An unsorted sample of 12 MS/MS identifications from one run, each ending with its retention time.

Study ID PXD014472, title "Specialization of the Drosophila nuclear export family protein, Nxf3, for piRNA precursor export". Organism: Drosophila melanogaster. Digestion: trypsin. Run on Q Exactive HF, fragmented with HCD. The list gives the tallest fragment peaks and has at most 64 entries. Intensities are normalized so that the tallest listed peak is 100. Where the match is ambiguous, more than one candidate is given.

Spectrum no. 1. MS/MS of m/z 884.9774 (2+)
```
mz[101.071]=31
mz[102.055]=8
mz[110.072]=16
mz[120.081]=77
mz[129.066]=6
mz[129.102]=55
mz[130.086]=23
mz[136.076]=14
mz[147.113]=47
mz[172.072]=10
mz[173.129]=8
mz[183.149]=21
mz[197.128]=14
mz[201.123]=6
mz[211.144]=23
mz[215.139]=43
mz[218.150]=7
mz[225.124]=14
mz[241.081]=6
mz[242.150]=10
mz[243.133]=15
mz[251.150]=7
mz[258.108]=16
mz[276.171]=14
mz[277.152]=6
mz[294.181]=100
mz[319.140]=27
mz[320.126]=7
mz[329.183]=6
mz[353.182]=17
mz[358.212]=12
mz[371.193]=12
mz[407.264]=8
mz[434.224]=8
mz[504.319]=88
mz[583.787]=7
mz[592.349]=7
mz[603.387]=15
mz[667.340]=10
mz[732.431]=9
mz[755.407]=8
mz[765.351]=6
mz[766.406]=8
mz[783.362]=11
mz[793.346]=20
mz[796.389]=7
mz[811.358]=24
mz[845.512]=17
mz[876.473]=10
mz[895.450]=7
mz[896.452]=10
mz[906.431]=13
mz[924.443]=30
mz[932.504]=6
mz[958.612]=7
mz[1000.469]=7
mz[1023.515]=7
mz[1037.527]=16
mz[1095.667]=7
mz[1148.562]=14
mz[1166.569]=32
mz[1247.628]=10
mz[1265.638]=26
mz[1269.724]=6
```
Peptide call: EIQESSHIIEVPIFK
Estimated confidence: near certain, 99%
Peak identities:
147.113  y1 +K
294.181  y2 +F
407.264  y3 +I
504.319  y4 +P
603.387  y5 +V
732.431  y6 +E
845.512  y7 +I
1269.724  y11
243.133  b2 +EI
371.193  b3 +Q
811.358  b7
924.443  b8 +I
1037.527  b9 +I
1166.569  b10 +E
583.787  b10++
1265.638  b11 +V
129.102  y1-H2O
130.086  y1-NH3
276.171  y2-H2O
277.152  y2-NH3
755.407  y13-NH3++
225.124  b2-H2O
353.182  b3-H2O
793.346  b7-H2O
906.431  b8-H2O
1148.562  b10-H2O
1247.628  b11-H2O
102.055  a1
215.139  a2
783.362  a7
896.452  a8
876.473  precursor-NH3++
183.149  internal PI-CO
197.128  internal VP
211.144  internal PI
242.150  internal IQ
251.150  internal HI
258.108  internal QE
358.212  internal PIF
101.071  immonium Q
110.072  immonium H
120.081  immonium F
Eluted at 53.2 min

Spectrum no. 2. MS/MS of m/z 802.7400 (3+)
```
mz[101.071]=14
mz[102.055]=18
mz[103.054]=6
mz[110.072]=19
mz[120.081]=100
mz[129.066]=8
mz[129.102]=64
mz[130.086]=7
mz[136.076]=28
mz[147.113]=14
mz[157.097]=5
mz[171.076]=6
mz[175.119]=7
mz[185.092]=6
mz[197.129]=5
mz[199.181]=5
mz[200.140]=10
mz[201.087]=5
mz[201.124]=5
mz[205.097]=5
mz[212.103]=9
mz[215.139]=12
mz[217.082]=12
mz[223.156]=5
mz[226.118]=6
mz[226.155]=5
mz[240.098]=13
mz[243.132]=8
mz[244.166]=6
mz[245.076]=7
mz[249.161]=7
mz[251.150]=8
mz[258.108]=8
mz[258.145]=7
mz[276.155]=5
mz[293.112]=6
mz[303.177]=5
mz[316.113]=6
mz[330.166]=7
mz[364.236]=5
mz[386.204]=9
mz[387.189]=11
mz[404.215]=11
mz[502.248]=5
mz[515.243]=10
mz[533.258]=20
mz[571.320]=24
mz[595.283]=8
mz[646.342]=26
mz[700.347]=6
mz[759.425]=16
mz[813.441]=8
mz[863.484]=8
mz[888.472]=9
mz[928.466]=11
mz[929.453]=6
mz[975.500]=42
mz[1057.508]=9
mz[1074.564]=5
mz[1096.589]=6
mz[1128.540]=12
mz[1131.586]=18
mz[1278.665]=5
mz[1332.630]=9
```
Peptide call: AKELEELDEAFGVSEILEQEK
Estimated confidence: near certain, 99%
Peak identities:
147.113  y1 +K
276.155  y2 +E
404.215  y3 +Q
533.258  y4 +E
646.342  y5 +L
759.425  y6 +I
888.472  y7 +E
975.500  y8 +S
1074.564  y9 +V
1131.586  y10 +G
1278.665  y11 +F
200.140  b2 +AK
700.347  b6
813.441  b7 +L
928.466  b8 +D
1057.508  b9 +E
1128.540  b10 +A
1332.630  b12 +FG
129.102  y1-H2O
130.086  y1-NH3
258.145  y2-H2O
386.204  y3-H2O
387.189  y3-NH3
515.243  y4-H2O
157.097  internal GV
201.087  internal EA
205.097  internal FG
215.139  internal EL-CO
217.082  internal SE
240.098  internal EQ-H2O
243.132  internal EL
245.076  internal DE
258.108  internal EQ
316.113  internal DEA
330.166  internal SEI
101.071  immonium Q
102.055  immonium E
120.081  immonium F
Eluted at 69.0 min

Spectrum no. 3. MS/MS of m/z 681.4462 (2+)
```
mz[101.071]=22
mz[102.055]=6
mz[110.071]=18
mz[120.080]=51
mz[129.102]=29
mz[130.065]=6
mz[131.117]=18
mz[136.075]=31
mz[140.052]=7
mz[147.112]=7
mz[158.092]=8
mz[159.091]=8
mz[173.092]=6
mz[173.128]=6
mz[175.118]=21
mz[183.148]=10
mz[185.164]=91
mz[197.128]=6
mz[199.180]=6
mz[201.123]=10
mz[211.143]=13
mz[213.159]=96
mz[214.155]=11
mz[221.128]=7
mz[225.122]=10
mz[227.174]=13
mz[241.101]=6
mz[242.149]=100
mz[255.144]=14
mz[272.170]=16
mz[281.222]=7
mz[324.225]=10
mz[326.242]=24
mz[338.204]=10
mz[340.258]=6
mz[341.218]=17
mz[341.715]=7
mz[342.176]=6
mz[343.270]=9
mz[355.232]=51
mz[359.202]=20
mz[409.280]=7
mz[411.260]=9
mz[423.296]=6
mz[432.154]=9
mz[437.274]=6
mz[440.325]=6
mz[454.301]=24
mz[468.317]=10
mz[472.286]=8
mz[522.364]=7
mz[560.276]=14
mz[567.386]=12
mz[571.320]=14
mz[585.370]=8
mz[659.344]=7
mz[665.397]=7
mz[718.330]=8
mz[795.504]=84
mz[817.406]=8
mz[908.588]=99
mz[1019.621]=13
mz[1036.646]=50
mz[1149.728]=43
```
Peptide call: LVLQLLPLLSPR
Estimated confidence: near certain, 99%
Peak identities:
175.118  y1 +R
272.170  y2 +P
359.202  y3 +S
472.286  y4 +L
585.370  y5 +L
341.715  y6++ +P
795.504  y7 +L
908.588  y8 +L
1036.646  y9 +Q
1149.728  y10 +L
213.159  b2 +LV
326.242  b3 +L
454.301  b4 +Q
567.386  b5 +L
158.092  y1-NH3
255.144  y2-NH3
342.176  y3-NH3
665.397  y6-NH3
1019.621  y9-NH3
437.274  b4-NH3
185.164  a2
173.128  internal LS-CO
183.148  internal LP-CO
199.180  internal LL-CO
201.123  internal LS
211.143  internal LP
214.155  internal LQ-CO
227.174  internal LL
242.149  internal LQ
324.225  internal LLP
341.218  internal VLQ
355.232  internal LQL
411.260  internal PLLS
468.317  internal LQLL
101.071  immonium Q
Eluted at 77.7 min

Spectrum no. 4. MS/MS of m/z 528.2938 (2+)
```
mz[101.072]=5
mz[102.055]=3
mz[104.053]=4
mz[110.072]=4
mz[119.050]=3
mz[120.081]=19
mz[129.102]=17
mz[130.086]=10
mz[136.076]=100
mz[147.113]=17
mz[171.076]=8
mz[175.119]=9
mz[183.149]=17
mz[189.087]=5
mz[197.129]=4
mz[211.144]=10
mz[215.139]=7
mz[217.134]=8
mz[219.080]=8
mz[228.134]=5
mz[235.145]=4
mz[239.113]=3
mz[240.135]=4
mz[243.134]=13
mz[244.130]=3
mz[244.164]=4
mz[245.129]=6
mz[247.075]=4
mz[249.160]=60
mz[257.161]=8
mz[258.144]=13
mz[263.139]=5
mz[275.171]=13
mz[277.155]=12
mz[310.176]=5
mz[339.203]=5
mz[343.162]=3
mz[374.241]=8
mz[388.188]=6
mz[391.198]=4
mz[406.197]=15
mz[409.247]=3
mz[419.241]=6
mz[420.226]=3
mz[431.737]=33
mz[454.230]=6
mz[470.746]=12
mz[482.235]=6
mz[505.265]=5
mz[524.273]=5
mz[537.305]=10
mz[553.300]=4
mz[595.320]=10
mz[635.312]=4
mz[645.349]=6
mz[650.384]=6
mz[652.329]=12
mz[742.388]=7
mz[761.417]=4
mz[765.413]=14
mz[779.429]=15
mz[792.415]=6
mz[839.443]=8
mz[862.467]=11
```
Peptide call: YIEIYVQK
Estimated confidence: near certain, 99%
Peak identities:
147.113  y1 +K
275.171  y2 +Q
374.241  y3 +V
537.305  y4 +Y
650.384  y5 +I
779.429  y6 +E
277.155  b2 +YI
406.197  b3 +E
129.102  y1-H2O
130.086  y1-NH3
257.161  y2-H2O
258.144  y2-NH3
761.417  y6-H2O
388.188  b3-H2O
249.160  a2
215.139  internal IE-CO
228.134  internal VQ
235.145  internal YV-CO
243.134  internal IE
263.139  internal YV
391.198  internal YVQ
505.265  internal EIYV
101.072  immonium Q
102.055  immonium E
136.076  immonium Y
Eluted at 38.4 min

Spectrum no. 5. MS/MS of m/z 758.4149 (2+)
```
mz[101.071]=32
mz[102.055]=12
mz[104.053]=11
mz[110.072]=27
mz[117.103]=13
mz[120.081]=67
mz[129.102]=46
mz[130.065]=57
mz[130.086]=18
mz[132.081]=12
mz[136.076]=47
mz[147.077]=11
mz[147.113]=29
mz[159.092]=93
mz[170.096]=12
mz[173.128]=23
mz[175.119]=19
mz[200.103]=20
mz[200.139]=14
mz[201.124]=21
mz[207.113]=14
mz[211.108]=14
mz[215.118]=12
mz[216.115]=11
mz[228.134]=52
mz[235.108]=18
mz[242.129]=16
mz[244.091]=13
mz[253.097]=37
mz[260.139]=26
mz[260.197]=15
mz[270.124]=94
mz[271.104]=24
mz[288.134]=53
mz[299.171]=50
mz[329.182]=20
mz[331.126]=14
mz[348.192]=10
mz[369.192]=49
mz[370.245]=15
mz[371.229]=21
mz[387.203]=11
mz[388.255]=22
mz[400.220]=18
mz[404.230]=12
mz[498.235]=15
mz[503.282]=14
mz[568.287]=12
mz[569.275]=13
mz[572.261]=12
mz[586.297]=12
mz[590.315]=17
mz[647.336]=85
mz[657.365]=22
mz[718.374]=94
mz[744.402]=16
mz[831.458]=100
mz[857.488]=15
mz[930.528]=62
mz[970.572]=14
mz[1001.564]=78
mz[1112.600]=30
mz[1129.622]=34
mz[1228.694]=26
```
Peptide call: WTVQAVLAGSDQLK
Estimated confidence: near certain, 99%
Peak identities:
147.113  y1 +K
260.197  y2 +L
388.255  y3 +Q
503.282  y4 +D
590.315  y5 +S
647.336  y6 +G
718.374  y7 +A
831.458  y8 +L
930.528  y9 +V
1001.564  y10 +A
1129.622  y11 +Q
1228.694  y12 +V
288.134  b2 +WT
387.203  b3 +V
586.297  b5 +QA
129.102  y1-H2O
130.086  y1-NH3
370.245  y3-H2O
371.229  y3-NH3
1112.600  y11-NH3
270.124  b2-H2O
369.192  b3-H2O
498.235  b4-NH3
568.287  b5-H2O
569.275  b5-NH3
260.139  a2
173.128  internal TV-CO
200.103  internal QA
200.139  internal VQ-CO
201.124  internal TV
228.134  internal VQ
244.091  internal DQ
299.171  internal VQA
329.182  internal TVQ
331.126  internal SDQ
400.220  internal TVQA
101.071  immonium Q
159.092  immonium W
Eluted at 58.7 min

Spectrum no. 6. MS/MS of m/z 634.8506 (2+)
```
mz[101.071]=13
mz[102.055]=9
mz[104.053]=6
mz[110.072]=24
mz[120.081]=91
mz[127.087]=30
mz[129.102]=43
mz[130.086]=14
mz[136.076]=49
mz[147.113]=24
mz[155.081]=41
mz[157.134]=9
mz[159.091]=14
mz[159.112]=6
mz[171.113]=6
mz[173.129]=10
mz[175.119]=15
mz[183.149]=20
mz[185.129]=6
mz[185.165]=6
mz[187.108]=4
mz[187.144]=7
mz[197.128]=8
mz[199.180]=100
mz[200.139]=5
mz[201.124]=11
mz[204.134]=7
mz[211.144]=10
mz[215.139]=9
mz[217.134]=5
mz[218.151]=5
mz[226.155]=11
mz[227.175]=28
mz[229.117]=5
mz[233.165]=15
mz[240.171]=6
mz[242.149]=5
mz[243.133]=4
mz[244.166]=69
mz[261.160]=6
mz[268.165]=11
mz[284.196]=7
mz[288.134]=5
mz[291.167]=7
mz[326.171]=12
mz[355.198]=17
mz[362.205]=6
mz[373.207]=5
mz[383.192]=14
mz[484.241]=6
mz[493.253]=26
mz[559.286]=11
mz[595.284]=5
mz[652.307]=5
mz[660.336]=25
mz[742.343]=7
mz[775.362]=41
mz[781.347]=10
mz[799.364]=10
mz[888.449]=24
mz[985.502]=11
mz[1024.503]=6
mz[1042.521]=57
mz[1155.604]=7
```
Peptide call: LLGPLDTWEPK
Estimated confidence: near certain, 99%
Peak identities:
147.113  y1 +K
244.166  y2 +P
373.207  y3 +E
559.286  y4 +W
660.336  y5 +T
775.362  y6 +D
888.449  y7 +L
985.502  y8 +P
493.253  y8++
1042.521  y9 +G
1155.604  y10 +L
227.175  b2 +LL
284.196  b3 +G
129.102  y1-H2O
130.086  y1-NH3
226.155  y2-H2O
355.198  y3-H2O
1024.503  y9-H2O
199.180  a2
127.087  internal GP-CO
155.081  internal GP
171.113  internal LG
183.149  internal PL-CO
201.124  internal LD-CO
211.144  internal PL
229.117  internal LD
268.165  internal LGP
288.134  internal TW
326.171  internal PLD
383.192  internal GPLD
742.343  internal PLDTWE
102.055  immonium E
159.091  immonium W
Eluted at 57.6 min

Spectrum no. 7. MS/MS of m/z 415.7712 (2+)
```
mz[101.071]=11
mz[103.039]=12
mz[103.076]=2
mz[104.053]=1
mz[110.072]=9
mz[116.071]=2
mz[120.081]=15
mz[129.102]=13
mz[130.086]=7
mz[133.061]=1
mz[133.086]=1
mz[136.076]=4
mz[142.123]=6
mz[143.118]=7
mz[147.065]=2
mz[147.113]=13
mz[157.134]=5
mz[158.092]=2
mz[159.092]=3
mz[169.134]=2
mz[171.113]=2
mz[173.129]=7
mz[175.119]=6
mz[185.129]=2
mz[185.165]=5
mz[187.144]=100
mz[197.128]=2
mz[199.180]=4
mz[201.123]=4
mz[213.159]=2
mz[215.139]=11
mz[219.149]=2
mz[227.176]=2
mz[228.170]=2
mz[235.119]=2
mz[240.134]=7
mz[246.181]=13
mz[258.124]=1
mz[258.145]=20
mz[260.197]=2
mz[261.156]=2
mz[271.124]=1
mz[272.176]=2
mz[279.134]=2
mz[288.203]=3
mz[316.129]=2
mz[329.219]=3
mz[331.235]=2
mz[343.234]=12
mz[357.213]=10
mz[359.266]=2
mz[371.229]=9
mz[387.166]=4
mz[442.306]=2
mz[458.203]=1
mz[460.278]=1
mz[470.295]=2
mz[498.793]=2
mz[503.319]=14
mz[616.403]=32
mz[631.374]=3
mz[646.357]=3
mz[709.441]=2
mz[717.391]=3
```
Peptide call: TIISGLVK
Estimated confidence: very likely, 95%
Peak identities:
147.113  y1 +K
246.181  y2 +V
359.266  y3 +L
503.319  y5 +SG
616.403  y6 +I
215.139  b2 +TI
129.102  y1-H2O
130.086  y1-NH3
228.170  y2-H2O
197.128  b2-H2O
187.144  a2
143.118  internal GL-CO
171.113  internal GL
173.129  internal IS-CO
185.165  internal LV-CO
199.180  internal II-CO
201.123  internal IS
213.159  internal LV
227.176  internal II
240.134  internal ISG-H2O
258.145  internal ISG
357.213  internal SGLV
371.229  internal IISG
Eluted at 40.7 min

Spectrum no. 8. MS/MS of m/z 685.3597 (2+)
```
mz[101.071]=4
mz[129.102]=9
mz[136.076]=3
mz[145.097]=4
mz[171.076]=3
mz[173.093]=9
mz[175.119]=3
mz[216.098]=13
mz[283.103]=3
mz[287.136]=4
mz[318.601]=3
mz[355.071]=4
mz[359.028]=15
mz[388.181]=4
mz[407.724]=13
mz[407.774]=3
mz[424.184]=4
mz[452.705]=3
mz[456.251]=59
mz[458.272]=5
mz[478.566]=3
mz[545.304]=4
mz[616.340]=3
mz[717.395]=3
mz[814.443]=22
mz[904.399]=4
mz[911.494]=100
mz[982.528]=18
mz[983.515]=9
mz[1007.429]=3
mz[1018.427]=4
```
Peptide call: ATSQAPPTASPSVR
Estimated confidence: near certain, 99%
Peak identities:
175.119  y1 +R
458.272  y4 +PSV
545.304  y5 +S
616.340  y6 +A
717.395  y7 +T
814.443  y8 +P
407.724  y8++
911.494  y9 +P
456.251  y9++
982.528  y10 +A
173.093  b2 +AT
388.181  b4 +SQ
145.097  a2
216.098  internal SQ
287.136  internal SQA
101.071  immonium Q
Eluted at 20.3 min

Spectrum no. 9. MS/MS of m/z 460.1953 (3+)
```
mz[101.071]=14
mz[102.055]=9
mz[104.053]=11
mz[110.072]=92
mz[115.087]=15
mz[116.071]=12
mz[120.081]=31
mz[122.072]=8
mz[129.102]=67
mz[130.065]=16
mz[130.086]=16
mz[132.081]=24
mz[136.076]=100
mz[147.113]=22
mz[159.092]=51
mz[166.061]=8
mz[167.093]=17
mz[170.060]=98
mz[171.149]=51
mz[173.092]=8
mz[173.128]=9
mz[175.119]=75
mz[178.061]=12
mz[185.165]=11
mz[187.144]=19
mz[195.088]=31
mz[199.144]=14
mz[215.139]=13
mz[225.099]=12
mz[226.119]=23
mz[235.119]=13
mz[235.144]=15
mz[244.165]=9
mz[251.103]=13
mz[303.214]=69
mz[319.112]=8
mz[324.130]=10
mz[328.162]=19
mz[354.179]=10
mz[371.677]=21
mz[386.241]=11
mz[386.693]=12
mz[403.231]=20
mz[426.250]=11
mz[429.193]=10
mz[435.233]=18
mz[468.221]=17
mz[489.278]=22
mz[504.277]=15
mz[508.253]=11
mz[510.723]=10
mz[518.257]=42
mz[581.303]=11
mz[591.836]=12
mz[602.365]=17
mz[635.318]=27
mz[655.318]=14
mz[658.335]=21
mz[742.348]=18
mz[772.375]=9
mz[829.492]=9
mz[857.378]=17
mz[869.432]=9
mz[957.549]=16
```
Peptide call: WGDYDSHDVER
Estimated confidence: near certain, 99%
Peak identities:
175.119  y1 +R
403.231  y3 +VE
518.257  y4 +D
655.318  y5 +H
328.162  y5++
742.348  y6 +S
371.677  y6++
857.378  y7 +D
429.193  y7++
510.723  y8++ +Y
102.055  immonium E
110.072  immonium H
136.076  immonium Y
159.092  immonium W
Probable co-eluting peptide: VVPQQNLLADKR, charge 3, m/z 460.94; its peaks: b2 199.144, y2 303.214, y4 489.278, y5 602.365, y7 829.492, y8 957.549
Eluted at 26.5 min

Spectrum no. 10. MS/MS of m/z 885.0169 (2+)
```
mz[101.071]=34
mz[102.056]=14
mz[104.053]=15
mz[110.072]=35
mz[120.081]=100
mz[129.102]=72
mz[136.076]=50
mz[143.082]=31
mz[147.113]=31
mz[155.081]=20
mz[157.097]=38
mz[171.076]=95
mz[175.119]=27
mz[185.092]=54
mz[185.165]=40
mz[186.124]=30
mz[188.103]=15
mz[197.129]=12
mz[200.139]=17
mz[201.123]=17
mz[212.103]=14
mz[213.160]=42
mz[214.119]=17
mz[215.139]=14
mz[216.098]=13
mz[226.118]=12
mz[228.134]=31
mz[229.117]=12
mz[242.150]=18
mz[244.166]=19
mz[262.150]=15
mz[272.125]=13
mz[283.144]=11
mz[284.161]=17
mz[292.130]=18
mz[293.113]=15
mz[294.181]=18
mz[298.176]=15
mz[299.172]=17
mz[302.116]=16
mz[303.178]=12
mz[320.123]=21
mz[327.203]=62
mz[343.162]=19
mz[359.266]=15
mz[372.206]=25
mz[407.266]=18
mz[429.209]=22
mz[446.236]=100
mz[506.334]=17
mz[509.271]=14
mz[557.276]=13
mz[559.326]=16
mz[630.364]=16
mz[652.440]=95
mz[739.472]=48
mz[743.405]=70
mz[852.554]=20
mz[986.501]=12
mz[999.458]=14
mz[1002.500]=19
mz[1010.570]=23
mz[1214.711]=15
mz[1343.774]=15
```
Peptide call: VLNVETNFISPPVIVK
Estimated confidence: near certain, 99%
Peak identities:
147.113  y1 +K
359.266  y3 +IV
652.440  y6 +PPV
739.472  y7 +S
852.554  y8 +I
1214.711  y11 +TNF
213.160  b2 +VL
327.203  b3 +N
129.102  y1-H2O
185.165  a2
294.181  internal PPV
298.176  internal ISP
343.162  internal NVE
407.266  internal PPVI
506.334  internal PPVIV
102.056  immonium E
120.081  immonium F
Eluted at 63.1 min

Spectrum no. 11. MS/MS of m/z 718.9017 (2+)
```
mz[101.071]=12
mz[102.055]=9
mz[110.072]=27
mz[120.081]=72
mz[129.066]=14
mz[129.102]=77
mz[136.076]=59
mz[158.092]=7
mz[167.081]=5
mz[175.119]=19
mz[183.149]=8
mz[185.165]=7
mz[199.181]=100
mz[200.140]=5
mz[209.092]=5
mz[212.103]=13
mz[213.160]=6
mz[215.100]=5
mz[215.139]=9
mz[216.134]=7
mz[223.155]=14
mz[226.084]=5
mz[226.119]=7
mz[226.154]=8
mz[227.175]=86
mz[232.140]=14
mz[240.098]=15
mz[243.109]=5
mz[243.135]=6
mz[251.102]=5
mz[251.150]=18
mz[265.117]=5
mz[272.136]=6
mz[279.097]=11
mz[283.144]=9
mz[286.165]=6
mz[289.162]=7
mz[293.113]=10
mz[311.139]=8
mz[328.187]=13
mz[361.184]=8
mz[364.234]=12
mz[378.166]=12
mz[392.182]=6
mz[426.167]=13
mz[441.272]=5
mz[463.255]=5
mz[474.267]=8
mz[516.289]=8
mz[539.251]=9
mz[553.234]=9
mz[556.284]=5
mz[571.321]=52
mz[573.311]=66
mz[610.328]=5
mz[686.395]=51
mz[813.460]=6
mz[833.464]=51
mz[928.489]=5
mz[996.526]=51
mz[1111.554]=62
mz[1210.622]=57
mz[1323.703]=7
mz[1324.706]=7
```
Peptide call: ILVDYFIGNLNR
Estimated confidence: near certain, 99%
Peak identities:
175.119  y1 +R
289.162  y2 +N
516.289  y4 +NL
573.311  y5 +G
686.395  y6 +I
833.464  y7 +F
996.526  y8 +Y
1111.554  y9 +D
556.284  y9++
1210.622  y10 +V
1323.703  y11 +L
227.175  b2 +IL
441.272  b4 +VD
158.092  y1-NH3
272.136  y2-NH3
199.181  a2
185.165  internal LV-CO
213.160  internal LV
251.102  internal DY-CO
279.097  internal DY
283.144  internal YF-CO
311.139  internal YF
328.187  internal LVD
378.166  internal VDY
426.167  internal DYF
539.251  internal DYFI
120.081  immonium F
136.076  immonium Y
1324.706  y11 13C
Eluted at 66.8 min

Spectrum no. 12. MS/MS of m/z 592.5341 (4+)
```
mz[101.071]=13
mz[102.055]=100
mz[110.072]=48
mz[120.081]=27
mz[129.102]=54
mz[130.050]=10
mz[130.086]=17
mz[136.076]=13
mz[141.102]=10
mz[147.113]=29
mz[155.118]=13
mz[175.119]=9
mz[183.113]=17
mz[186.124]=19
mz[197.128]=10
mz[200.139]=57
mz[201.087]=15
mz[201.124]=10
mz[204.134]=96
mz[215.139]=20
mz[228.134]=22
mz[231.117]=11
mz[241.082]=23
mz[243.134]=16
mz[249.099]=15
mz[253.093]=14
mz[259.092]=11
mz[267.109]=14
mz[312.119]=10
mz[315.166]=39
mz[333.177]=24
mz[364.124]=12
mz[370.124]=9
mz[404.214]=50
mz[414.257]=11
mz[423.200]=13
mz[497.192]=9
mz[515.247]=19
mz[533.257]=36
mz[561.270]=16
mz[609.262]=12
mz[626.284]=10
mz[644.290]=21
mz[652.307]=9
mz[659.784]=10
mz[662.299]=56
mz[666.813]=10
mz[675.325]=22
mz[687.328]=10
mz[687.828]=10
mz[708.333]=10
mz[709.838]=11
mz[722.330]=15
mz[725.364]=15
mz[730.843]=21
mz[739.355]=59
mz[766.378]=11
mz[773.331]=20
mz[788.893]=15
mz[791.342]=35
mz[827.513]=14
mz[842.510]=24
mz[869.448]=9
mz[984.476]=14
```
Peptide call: NLEHDLDNLREQVEEEAEGK
Estimated confidence: near certain, 99%
Peak identities:
147.113  y1 +K
204.134  y2 +G
333.177  y3 +E
404.214  y4 +A
533.257  y5 +E
662.299  y6 +E
791.342  y7 +E
652.307  y11++
228.134  b2 +NL
609.262  b5 +EHD
675.325  b11++
739.355  b12++ +Q
788.893  b13++ +V
129.102  y1-H2O
130.086  y1-NH3
186.124  y2-H2O
315.166  y3-H2O
515.247  y5-H2O
644.290  y6-H2O
773.331  y7-H2O
666.813  b11-NH3++
730.843  b12-NH3++
200.139  a2
201.087  internal EA
215.139  internal LE-CO
241.082  internal EE-H2O
243.134  internal LE
249.099  internal EH-H2O
253.093  internal HD
259.092  internal EE
267.109  internal EH
101.071  immonium Q
102.055  immonium E
110.072  immonium H
Eluted at 62.7 min